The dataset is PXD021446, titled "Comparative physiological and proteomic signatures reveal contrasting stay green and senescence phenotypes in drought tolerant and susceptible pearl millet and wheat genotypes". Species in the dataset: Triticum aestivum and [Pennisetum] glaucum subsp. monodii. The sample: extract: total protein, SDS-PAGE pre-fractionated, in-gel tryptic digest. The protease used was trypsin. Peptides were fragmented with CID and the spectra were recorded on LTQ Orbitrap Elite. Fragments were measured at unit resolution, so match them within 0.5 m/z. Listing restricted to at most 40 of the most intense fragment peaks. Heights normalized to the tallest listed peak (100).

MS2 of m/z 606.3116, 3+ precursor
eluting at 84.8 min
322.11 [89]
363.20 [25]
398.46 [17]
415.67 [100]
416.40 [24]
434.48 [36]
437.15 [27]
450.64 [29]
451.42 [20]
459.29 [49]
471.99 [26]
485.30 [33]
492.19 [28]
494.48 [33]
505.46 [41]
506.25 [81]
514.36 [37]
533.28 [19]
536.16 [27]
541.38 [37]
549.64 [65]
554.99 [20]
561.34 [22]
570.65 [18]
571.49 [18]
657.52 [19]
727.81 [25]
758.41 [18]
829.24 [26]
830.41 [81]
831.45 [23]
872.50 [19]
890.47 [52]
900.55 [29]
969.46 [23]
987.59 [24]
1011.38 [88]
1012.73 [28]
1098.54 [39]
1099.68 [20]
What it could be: none found